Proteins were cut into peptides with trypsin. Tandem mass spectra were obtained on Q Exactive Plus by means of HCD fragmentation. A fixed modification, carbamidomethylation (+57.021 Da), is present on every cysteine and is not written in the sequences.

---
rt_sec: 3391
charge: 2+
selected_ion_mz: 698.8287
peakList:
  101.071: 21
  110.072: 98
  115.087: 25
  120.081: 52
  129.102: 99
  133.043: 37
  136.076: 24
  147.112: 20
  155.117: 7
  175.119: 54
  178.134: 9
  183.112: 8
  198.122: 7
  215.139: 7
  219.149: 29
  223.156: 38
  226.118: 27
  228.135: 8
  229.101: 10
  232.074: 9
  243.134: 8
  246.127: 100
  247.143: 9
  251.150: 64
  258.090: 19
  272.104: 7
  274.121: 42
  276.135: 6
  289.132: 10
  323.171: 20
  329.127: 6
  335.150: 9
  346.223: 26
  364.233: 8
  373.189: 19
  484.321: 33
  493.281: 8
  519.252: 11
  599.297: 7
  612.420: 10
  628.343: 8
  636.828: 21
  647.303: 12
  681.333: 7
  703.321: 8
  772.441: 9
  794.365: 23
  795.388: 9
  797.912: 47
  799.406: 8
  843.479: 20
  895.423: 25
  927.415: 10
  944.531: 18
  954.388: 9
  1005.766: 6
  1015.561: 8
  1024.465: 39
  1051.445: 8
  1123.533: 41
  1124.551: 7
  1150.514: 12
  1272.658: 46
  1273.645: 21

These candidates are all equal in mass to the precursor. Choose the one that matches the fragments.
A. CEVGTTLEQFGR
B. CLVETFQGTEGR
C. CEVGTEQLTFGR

Result: B, CLVETFQGTEGR.

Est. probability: 0.99
Explained peaks: y1 175.119; y5 519.252; y6 647.303; y8 895.423; y9 1024.465; y10 1123.533; b2 274.121; b3 373.189; a1 133.043; a2 246.127; immonium Q 101.071; immonium F 120.081